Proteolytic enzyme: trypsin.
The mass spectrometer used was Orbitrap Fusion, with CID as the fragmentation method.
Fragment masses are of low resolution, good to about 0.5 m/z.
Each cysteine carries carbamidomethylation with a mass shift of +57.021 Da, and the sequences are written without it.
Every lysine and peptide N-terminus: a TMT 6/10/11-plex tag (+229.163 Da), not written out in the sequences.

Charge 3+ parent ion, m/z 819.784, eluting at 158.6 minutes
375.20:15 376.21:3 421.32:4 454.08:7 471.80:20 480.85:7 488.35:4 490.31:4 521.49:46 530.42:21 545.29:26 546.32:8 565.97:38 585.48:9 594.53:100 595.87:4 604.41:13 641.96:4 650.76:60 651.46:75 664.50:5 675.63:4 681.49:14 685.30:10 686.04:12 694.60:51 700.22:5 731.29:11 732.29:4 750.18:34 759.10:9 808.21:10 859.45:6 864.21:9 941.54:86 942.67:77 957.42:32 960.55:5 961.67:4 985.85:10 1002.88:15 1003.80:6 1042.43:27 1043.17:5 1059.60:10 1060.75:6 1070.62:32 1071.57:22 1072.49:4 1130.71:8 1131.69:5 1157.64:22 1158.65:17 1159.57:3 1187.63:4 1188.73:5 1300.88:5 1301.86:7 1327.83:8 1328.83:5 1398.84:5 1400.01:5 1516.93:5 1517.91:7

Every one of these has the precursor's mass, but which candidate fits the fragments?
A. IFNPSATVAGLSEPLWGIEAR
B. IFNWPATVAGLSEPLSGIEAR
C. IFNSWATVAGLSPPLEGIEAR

A
Matched b and y ions stand at 20 for A, 13 for B and 5 for C.

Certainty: 99%
Annotation: 375.20 [y3] | 376.21 [y3 13C] | 488.35 [y4] | 490.31 [b2] | 530.42 [b8++] | 545.29 [y5] | 546.32 [y5 13C] | 565.97 [b9++] | 585.48 [b10-H2O++] | 594.53 [b10++] | 604.41 [b3] | 641.96 [b11-H2O++] | 650.76 [b11++] | 664.50 [y12++] | 694.60 [b12++] | 731.29 [y6] | 732.29 [y6 13C] | 759.10 [b13++] | 859.45 [b6] | 864.21 [b15++] | 941.54 [y8] | 957.42 [b16++] | 960.55 [b7] | 961.67 [b7 13C] | 985.85 [b17++] | 1042.43 [b18++] | 1059.60 [b8] | 1060.75 [b8 13C] | 1070.62 [y9] | 1071.57 [y9 13C] | 1130.71 [b9] | 1131.69 [b9 13C] | 1157.64 [y10] | 1158.65 [y10 13C] | 1187.63 [b10] | 1300.88 [b11] | 1327.83 [y12] | 1328.83 [y12 13C] | 1398.84 [y13] | 1400.01 [y13 13C] | 1516.93 [b13]